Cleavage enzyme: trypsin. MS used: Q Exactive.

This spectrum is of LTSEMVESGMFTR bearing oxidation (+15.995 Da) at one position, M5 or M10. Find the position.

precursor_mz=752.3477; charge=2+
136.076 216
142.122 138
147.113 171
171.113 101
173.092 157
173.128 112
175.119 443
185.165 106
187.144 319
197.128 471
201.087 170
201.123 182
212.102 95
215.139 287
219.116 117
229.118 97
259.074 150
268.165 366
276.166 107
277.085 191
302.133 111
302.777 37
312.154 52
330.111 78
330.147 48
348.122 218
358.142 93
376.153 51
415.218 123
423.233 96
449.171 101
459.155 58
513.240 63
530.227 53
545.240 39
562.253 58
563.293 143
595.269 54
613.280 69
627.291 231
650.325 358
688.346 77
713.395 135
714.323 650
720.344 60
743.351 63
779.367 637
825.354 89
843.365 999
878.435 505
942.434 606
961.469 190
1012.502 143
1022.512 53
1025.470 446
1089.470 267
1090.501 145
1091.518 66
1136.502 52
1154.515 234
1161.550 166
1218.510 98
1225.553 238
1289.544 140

The site is M10: LTSEMVESGM(ox)FTR. The fragment evidence, y6 at 714.323, y7 at 843.365 and y8 at 942.434, agrees with M10 but not with M5.

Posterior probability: 99%
Peaks accounted for:
175.119 → y1
276.166 → y2
423.233 → y3
627.291 → y5
714.323 → y6
843.365 → y7
942.434 → y8
1289.544 → y11
215.139 → b2
562.253 → b5
563.293 → y5-CH4SO
650.325 → y6-CH4SO
779.367 → y7-CH4SO
825.354 → y7-H2O
878.435 → y8-CH4SO
1225.553 → y11-CH4SO
197.128 → b2-H2O
187.144 → a2
720.344 → p-CH4SO^2
330.111 → int SEM-H2O
348.122 → int SEM
449.171 → int TSEM